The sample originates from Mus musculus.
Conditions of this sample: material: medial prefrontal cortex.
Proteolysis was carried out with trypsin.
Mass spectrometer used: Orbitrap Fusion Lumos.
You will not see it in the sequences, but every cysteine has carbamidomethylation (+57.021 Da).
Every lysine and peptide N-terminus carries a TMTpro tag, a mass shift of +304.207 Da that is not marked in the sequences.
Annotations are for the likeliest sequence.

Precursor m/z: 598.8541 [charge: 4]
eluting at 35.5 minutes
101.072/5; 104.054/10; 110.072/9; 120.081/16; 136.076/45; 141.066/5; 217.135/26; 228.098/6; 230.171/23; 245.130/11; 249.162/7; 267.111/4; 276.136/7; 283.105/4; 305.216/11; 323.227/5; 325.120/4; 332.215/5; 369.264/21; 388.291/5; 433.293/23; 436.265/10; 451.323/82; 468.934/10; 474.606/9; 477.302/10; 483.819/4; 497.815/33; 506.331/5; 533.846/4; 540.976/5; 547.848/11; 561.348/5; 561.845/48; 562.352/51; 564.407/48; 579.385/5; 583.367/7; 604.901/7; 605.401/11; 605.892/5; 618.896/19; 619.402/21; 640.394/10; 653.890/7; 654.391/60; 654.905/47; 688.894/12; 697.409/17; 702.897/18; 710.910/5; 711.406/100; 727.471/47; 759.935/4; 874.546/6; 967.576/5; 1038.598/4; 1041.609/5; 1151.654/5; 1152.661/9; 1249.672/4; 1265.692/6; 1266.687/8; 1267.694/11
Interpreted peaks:
Imm-Q: 101.072
Imm-F: 120.081
Imm-Y: 136.076
int. PF-CO: 217.135
int. PF: 245.130
intact tag: 305.216
b1++: 369.264
b2++: 433.293
y1: 451.323
b3++: 497.815
b4++: 561.845
y2: 564.407
b6++: 654.391
b7-NH3++: 702.897
b7++: 711.406
y3: 727.471
b8++: 759.935
y4: 874.546
Potential peptides: {"KQEQANNPFYIK": 0.99}
Modified residues: only the fixed ones | Formula: C91[13C]21H177N21[15N]6O29 | Intensity explained: 57% | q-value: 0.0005 | Taxon: Mus musculus | Neutral mass: 2391.387 Da | Residues whose order the peaks leave open: A5-N6